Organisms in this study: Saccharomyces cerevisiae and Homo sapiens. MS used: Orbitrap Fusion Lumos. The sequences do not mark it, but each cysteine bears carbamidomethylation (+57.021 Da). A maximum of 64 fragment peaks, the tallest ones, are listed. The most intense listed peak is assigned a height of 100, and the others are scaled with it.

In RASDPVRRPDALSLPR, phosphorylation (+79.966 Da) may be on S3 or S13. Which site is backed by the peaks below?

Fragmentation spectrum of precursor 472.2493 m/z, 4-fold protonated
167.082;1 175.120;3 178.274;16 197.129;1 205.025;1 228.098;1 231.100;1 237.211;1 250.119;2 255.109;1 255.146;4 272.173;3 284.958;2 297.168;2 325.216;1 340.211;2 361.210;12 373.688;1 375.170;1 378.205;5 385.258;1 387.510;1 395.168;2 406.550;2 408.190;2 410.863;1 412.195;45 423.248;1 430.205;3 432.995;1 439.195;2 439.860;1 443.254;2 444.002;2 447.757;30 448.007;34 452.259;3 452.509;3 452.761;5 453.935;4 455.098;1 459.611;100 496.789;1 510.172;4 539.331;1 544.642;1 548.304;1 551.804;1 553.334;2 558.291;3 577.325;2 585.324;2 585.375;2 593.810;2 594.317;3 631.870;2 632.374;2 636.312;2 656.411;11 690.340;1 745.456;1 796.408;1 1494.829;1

The modified residue is S3: RAS[Phospho]DPVRRPDALSLPR. Compatible with y12+++ at 459.611, b4 at 510.172 and y6 at 656.411: S3. Not compatible: S13.

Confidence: confident
Fragment annotation:
- 175.12: y1
- 197.13: int PV
- 255.15: y2-NH3
- 272.17: y2
- 297.17: b3-H3PO4
- 385.26: y3
- 410.86: b10+++
- 412.20: b4-H3PO4
- 447.76: prec-H3PO4++++
- 448.01: prec-H3PO4++++ iso1
- 459.61: y12+++
- 510.17: b4
- 585.38: y5
- 631.87: y11-NH3++
- 632.37: y11-NH3++ iso1
- 656.41: y6